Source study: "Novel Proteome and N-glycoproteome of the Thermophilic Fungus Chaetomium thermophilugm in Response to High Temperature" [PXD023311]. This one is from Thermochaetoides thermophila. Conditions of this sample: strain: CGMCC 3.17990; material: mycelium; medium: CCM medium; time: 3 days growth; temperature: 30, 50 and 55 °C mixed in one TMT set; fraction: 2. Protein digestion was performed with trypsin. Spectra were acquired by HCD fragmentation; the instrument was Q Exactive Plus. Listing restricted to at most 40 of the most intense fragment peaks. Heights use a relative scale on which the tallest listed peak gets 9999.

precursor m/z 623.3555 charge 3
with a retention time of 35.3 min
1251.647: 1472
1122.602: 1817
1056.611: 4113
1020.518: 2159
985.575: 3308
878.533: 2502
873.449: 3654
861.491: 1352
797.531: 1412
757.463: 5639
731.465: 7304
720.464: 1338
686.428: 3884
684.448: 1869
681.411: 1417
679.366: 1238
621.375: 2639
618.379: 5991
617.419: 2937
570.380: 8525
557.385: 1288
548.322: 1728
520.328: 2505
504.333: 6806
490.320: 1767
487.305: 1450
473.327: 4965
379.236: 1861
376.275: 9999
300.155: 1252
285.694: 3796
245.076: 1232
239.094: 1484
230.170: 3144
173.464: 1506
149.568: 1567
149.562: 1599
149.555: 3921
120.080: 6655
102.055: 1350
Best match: [+229.1629]-FIQLFEDELQK[+229.1629]
Estimated confidence: high, 99%
Other contenders: none found
Mods: a TMT 6/10/11-plex tag on the N-terminus and a TMT 6/10/11-plex tag on K11
Chemical formula: C82[13C]8H140N16[15N]2O24
Matched intensity: 45%
Cleavages seen: 9 of 10
Protein: Tyrosinase copper-binding domain-containing protein (CTHT_0018720, G0S2W4)
Protein positions: 130-140
Order not fixed by the main ion series: F1-I2
Fragment assignments: 102.055 [E immonium], 120.080 [F immonium], 230.170 [whole tag], 245.076 [internal ED], 376.275 [y1], 487.305 [y2-NH3], 490.320 [b2], 504.333 [y2], 617.419 [y3], 618.379 [b3], 731.465 [b4], 861.491 [y5], 878.533 [b5], 1122.602 [b7], 1251.647 [b8]